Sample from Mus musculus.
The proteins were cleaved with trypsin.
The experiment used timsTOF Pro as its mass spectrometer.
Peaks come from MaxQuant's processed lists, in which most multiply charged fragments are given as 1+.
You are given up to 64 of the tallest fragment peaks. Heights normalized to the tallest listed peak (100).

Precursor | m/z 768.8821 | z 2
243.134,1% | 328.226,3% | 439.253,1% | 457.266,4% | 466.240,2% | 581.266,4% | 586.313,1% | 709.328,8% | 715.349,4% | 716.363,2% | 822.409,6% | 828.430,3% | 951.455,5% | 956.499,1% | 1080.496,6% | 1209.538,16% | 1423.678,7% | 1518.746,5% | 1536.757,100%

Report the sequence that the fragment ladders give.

Since the precursor at m/z 768.8821 has charge 2+, its neutral mass is 1535.750 Da.

The y series goes from the C-terminus, and its starting value is water plus a proton (19.018):
y? 466.240: +447.222 = unidentified residues
y? 581.266: +115.026 = D
y? 709.328: +128.062 = Q
y? 822.409: +113.081 = L/I
y? 951.455: +129.046 = E
y? 1080.496: +129.041 = E
y? 1209.538: +129.042 = E
y? 1423.678: +214.140 = perhaps L/I + T (order unknown)
End of the y ladder to MH+: 113.08 = L/I

The b ladder begins at 1.007 (a proton) and is read from the N-terminus:
b? 328.226: +327.219 = unidentified residues
b? 457.266: +129.040 = E
b? 586.313: +129.047 = E
b? 715.349: +129.036 = E
b? 828.430: +113.081 = L/I
b? 956.499: +128.069 = Q

So far the sequence reads L(214.140 Da)EEELQD(447.222 Da), with masses in place of the unread parts. Each L may be isoleucine.

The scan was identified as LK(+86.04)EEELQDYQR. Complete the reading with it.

K(+86.04) weighs 214.132, for the gap of 214.140.
YQR weighs 447.223, for the gap of 447.222.
Total: 1535.747 Da calculated, 1535.750 Da from the precursor.

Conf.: good
Ion assignments:
b2: 328.226
b3-H2O: 439.253
b3: 457.266
y3: 466.240
y4: 581.266
b4: 586.313
y5: 709.328
b5: 715.349
y6: 822.409
b6: 828.430
y7: 951.455
b7: 956.499
y8: 1080.496
y9: 1209.538
y10: 1423.678
p: 1536.757